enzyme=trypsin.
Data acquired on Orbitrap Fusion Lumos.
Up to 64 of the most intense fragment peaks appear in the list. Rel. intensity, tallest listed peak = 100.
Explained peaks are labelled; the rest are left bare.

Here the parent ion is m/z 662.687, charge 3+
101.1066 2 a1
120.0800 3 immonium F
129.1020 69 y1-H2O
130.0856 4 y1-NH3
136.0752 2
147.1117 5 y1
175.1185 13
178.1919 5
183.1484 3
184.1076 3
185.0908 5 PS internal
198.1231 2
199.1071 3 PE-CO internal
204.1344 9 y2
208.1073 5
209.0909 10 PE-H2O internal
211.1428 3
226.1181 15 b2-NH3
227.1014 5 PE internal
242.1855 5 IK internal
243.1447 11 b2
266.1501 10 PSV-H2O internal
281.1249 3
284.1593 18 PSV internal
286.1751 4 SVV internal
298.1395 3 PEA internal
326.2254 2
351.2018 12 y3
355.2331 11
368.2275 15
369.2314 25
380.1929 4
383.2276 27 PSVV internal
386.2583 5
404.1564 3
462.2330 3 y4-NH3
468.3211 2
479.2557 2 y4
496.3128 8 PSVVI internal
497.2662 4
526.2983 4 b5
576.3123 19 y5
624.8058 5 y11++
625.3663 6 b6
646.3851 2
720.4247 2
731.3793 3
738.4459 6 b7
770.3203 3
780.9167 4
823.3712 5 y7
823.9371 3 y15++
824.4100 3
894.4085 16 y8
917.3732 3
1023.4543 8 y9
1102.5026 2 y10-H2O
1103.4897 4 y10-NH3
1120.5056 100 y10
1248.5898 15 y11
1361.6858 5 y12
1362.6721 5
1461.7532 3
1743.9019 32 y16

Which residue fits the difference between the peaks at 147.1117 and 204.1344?
Difference 57.0227, in line with glycine (G) (residue mass 57.0215).

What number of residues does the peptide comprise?
A total of 18 residues.

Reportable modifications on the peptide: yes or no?
Yes, list carbamidomethylation on C12.

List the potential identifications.
KNPSVVIKPEAC(cam)SPQFGK (confidence 99%)

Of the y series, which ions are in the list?
y1, y2, y3, y4, y5, y7, y8, y9, y10, y11, y12, y15 and y16.

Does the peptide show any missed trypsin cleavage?
Missed after K1; count 1.

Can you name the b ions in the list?
b2, b5, b6 and b7.